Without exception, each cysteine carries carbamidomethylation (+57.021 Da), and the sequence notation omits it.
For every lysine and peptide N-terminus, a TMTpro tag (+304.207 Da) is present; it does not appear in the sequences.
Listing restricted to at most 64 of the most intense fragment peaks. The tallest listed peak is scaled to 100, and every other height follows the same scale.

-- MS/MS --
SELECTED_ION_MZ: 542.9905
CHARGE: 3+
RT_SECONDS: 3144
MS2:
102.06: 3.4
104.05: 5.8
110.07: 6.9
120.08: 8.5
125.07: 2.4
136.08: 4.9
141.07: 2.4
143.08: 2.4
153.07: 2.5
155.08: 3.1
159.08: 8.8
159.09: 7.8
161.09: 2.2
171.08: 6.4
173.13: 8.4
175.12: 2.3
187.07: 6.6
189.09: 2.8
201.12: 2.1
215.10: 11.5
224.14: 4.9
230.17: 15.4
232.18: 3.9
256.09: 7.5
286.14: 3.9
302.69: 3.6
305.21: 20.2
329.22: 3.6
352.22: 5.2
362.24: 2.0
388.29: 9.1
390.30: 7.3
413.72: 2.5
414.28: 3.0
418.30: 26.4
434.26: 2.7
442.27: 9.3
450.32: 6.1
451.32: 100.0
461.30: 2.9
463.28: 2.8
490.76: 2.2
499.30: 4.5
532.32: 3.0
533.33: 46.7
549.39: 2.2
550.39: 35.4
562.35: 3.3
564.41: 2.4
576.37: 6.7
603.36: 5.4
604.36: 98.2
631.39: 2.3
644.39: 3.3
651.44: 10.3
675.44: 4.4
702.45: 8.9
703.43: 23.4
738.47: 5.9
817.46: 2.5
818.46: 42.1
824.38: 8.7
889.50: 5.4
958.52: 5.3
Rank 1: IDAVDASTVK
Posterior probability: 0.99
Also possible: nothing close
Monoisotopic mass: 1625.9485 Da; Error: +0.7 ppm; Backbone bonds with an ion: 9 of 9; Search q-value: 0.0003; Precursor neutral mass: 1625.950 Da
Peaks accounted for: 141.07 (int(AS-H2O)); 159.08 (int(AS)); 161.09 (int(ST-CO)); 171.08 (int(ST-H2O)); 173.13 (int(TV-CO)); 187.07 (int(DA)); 189.09 (int(ST)); 201.12 (int(TV)); 215.10 (int(VD)); 286.14 (int(DAV)); 305.21 (cleaved tag); 390.30 (a1); 418.30 (b1); 451.32 (y1); 533.33 (b2); 550.39 (y2); 576.37 (a3); 604.36 (b3); 651.44 (y3); 675.44 (a4); 703.43 (b4); 738.47 (y4); 818.46 (b5); 889.50 (b6); 958.52 (b7-H2O)

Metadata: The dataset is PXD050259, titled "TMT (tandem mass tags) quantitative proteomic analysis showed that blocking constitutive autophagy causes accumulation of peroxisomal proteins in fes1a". The sample was taken from Arabidopsis thaliana. Sample details: material: seedlings; medium: MS solid medium. Proteolysis: trypsin. Spectra were acquired by HCD fragmentation; the instrument was Q Exactive HF.